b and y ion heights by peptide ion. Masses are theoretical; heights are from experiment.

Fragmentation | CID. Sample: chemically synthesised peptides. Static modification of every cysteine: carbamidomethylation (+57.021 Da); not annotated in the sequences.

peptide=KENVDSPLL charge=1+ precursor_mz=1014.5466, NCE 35
	[342.239, 80] <y3>
	[372.188, 30] <b3>
	[429.271, 40] <y4>
	[471.256, 170] <b4>
	[544.298, 20] <y5>
	[586.283, 839] <b5>
	[643.366, 20] <y6>
	[673.315, 829] <b6>
	[757.409, 70] <y7>
	[770.368, 70] <b7>
	[883.452, 999] <b8>
	[886.452, 70] <y8>

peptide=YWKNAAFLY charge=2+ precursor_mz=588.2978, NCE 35
	[182.081, 170] <y1>
	[295.165, 390] <y2>
	[332.166, 40] <b5++>
	[350.150, 370] <b2>
	[441.219, 120] <b7++>
	[442.234, 180] <y3>
	[478.245, 60] <b3>
	[497.761, 999] <b8++>
	[506.766, 20] <y8++>
	[513.271, 70] <y4>
	[663.325, 110] <b5>
	[698.351, 50] <y6>
	[734.362, 280] <b6>
	[826.446, 719] <y7>
	[881.430, 749] <b7>
	[994.515, 579] <b8>
	[1012.525, 40] <y8>

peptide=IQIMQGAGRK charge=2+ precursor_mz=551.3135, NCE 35
	[242.150, 509] <b2>
	[303.214, 20] <y2>
	[308.680, 10] <y6++>
	[355.234, 240] <b3>
	[360.235, 110] <y3>
	[374.200, 30] <y7++>
	[431.272, 420] <y4>
	[478.261, 40] <b9++>
	[486.274, 330] <b4>
	[488.294, 430] <y5>
	[494.771, 300] <y9++>
	[614.333, 40] <b5>
	[616.353, 380] <y6>
	[671.354, 10] <b6>
	[742.392, 20] <b7>
	[747.393, 719] <y7>
	[860.477, 999] <y8>
	[955.514, 80] <b9>
	[988.536, 20] <y9>

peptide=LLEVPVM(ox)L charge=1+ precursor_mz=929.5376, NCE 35
	[279.137, 60] <y2>
	[378.206, 10] <y3>
	[455.286, 20] <b4>
	[475.258, 999] <y4>
	[552.339, 20] <b5>
	[574.327, 130] <y5>
	[651.408, 50] <b6>
	[703.370, 20] <y6>
	[798.443, 110] <b7>

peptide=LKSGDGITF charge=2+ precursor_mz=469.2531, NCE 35
	[166.086, 470] <y1>
	[242.186, 340] <b2>
	[267.134, 819] <y2>
	[329.218, 20] <b3>
	[380.218, 10] <y3>
	[386.240, 170] <b4>
	[412.711, 30] <y8++>
	[437.239, 80] <y4>
	[501.267, 150] <b5>
	[552.266, 20] <y5>
	[558.288, 30] <b6>
	[609.288, 30] <y6>
	[671.372, 999] <b7>
	[696.320, 749] <y7>
	[772.420, 949] <b8>
	[824.415, 70] <y8>

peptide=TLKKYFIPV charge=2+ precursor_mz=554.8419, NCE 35
	[215.139, 599] <y2>
	[328.223, 30] <y3>
	[343.234, 30] <b3>
	[447.776, 100] <y7++>
	[471.329, 10] <b4>
	[496.302, 130] <b8++>
	[504.318, 70] <y8++>
	[634.392, 10] <b5>
	[766.450, 80] <y6>
	[781.461, 30] <b6>
	[894.545, 999] <y7>

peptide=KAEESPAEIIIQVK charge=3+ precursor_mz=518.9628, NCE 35
	[187.624, 20] <y3++>
	[200.139, 20] <b2>
	[229.616, 30] <b4++>
	[244.166, 20] <y4++>
	[246.181, 70] <y2>
	[273.132, 10] <b5++>
	[300.708, 90] <y5++>
	[321.658, 50] <b6++>
	[329.182, 30] <b3>
	[357.250, 350] <y6++>
	[374.240, 210] <y3>
	[421.771, 290] <y7++>
	[457.289, 60] <y8++>
	[458.225, 90] <b4>
	[478.240, 769] <b9++>
	[487.324, 999] <y4>
	[505.816, 50] <y9++>
	[534.782, 569] <b10++>
	[545.257, 80] <b5>
	[549.332, 10] <y10++>
	[591.324, 200] <b11++>
	[600.408, 739] <y5>
	[613.853, 20] <y11++>
	[642.309, 40] <b6>
	[655.354, 100] <b12++>
	[678.374, 60] <y12++>
	[704.888, 220] <b13++>
	[713.492, 370] <y6>
	[842.535, 500] <y7>
	[955.473, 270] <b9>
	[1068.557, 30] <b10>

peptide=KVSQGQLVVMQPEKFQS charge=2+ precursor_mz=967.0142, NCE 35
	[381.177, 20] <y3>
	[443.261, 10] <b4>
	[470.285, 20] <b9++>
	[497.737, 30] <y8++>
	[500.283, 10] <b5>
	[509.272, 110] <y4>
	[535.805, 10] <b10++>
	[596.805, 50] <y10++>
	[599.834, 10] <b11++>
	[628.341, 40] <b6>
	[638.314, 20] <y5>
	[648.361, 10] <b12++>
	[717.376, 60] <y12++>
	[735.367, 829] <y6>
	[741.425, 140] <b7>
	[745.887, 40] <y13++>
	[776.929, 30] <b14++>
	[809.917, 20] <y14++>
	[840.494, 360] <b8>
	[850.464, 300] <b15++>
	[853.433, 60] <y15++>
	[863.426, 70] <y7>
	[902.967, 80] <y16++>
	[914.493, 999] <b16++>
	[939.562, 519] <b9>
	[994.466, 260] <y8>
	[1070.603, 350] <b10>
	[1093.535, 380] <y9>
	[1192.603, 110] <y10>
	[1198.661, 819] <b11>
	[1295.714, 20] <b12>
	[1305.687, 90] <y11>
	[1424.757, 150] <b13>
	[1433.746, 20] <y12>
	[1490.767, 80] <y13>
	[1552.852, 70] <b14>
	[1618.826, 10] <y14>
	[1699.920, 20] <b15>
	[1705.858, 50] <y15>

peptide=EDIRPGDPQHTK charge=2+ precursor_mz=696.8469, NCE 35
	[363.182, 10] <y6++>
	[385.219, 30] <y3>
	[514.262, 30] <b4>
	[518.270, 10] <y9++>
	[573.270, 40] <b10++>
	[574.812, 969] <y10++>
	[610.331, 999] <y5>
	[611.315, 250] <b5>
	[623.794, 80] <b11++>
	[783.363, 939] <b7>
	[879.432, 50] <y8>
	[880.416, 30] <b8>
	[1008.474, 30] <b9>
	[1145.533, 20] <b10>
	[1246.581, 10] <b11>

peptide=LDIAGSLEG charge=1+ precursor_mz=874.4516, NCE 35
	[413.239, 20] <b4>
	[462.219, 50] <y5>
	[470.261, 30] <b5>
	[533.257, 110] <y6>
	[557.293, 180] <b6>
	[646.341, 80] <y7>
	[670.377, 539] <b7>
	[799.420, 999] <b8>

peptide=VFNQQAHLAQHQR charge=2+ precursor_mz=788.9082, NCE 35
	[247.144, 24] <b2>
	[303.178, 143] <y2>
	[361.187, 36] <b3>
	[440.236, 333] <y3>
	[445.241, 12] <y7++>
	[469.746, 24] <b8++>
	[489.246, 59] <b4>
	[544.789, 24] <y9++>
	[568.295, 440] <y4>
	[569.294, 71] <b10++>
	[608.818, 83] <y10++>
	[617.304, 83] <b5>
	[639.332, 999] <y5>
	[665.840, 345] <y11++>
	[688.341, 59] <b6>
	[701.852, 12] <b12++>
	[739.374, 226] <y12++>
	[752.416, 642] <y6>
	[825.400, 333] <b7>
	[889.475, 916] <y7>
	[938.484, 523] <b8>
	[960.512, 725] <y8>
	[1009.521, 297] <b9>
	[1088.571, 309] <y9>
	[1137.580, 309] <b10>
	[1216.629, 59] <y10>
	[1274.639, 178] <b11>
	[1330.672, 36] <y11>
	[1402.698, 119] <b12>

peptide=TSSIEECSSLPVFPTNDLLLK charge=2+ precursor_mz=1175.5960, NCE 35
	[894.351, 10] <b8>
	[913.535, 310] <y8>
	[981.383, 10] <b9>
	[1060.604, 230] <y9>
	[1094.467, 120] <b10>
	[1159.672, 10] <y10>
	[1256.725, 999] <y11>
	[1290.588, 40] <b12>
	[1369.809, 70] <y12>
	[1437.657, 60] <b13>
	[1456.841, 40] <y13>
	[1543.873, 30] <y14>
	[1703.904, 20] <y15>

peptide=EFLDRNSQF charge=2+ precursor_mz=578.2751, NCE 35
	[166.086, 131] <y1>
	[277.118, 279] <b2>
	[294.145, 131] <y2>
	[326.164, 33] <y5++>
	[381.177, 82] <y3>
	[390.202, 33] <b3>
	[431.706, 131] <b7++>
	[440.220, 213] <y7++>
	[495.736, 999] <b8++>
	[505.229, 65] <b4>
	[513.754, 49] <y8++>
	[651.321, 131] <y5>
	[661.330, 65] <b5>
	[766.348, 328] <y6>
	[775.373, 82] <b6>
	[862.405, 180] <b7>
	[879.432, 328] <y7>
	[990.464, 180] <b8>

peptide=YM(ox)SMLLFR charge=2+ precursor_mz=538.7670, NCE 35
	[175.119, 20] <y1>
	[311.106, 270] <b2>
	[322.187, 110] <y2>
	[398.138, 60] <b3>
	[435.271, 160] <y3>
	[457.235, 60] <y7++>
	[548.355, 140] <y4>
	[642.263, 30] <b5>
	[679.396, 100] <y5>
	[755.347, 30] <b6>
	[766.428, 999] <y6>
	[902.415, 20] <b7>
	[913.463, 40] <y7>